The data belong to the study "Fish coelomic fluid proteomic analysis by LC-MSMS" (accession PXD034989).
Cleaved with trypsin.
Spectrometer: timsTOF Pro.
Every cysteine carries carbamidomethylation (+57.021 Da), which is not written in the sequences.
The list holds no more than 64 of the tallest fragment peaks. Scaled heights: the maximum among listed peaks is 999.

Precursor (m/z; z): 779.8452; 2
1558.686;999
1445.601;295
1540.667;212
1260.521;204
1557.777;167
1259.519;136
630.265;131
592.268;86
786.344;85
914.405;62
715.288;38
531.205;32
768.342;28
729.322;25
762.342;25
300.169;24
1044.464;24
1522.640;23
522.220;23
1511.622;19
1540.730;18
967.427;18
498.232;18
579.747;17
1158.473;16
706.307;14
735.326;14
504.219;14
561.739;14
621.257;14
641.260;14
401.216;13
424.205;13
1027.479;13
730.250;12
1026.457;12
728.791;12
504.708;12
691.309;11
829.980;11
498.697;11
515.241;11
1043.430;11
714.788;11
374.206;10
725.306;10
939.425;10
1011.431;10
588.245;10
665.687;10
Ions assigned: 1558.686 precursor, 1445.601 y12, 1260.521 y11 isotope, 1259.519 y11, 630.265 y11++, 592.268 y5, 786.344 y7, 914.405 y8, 768.342 y7-H2O, 729.322 y6, 300.169 b2, 522.220 y9++, 967.427 b8, 498.232 b4-H2O, 579.747 y10++, 1158.473 y10, 621.257 y11-H2O++, 401.216 b3, 1043.430 y9, 714.788 y12-NH3++, 939.425 a8
First choice: IWTDEQGHSSNER
Estimated confidence: almost certain, 99%
Could also be: nothing close
Mods: none | Precursor error: -3.2 ppm | Matched intensity: 74% | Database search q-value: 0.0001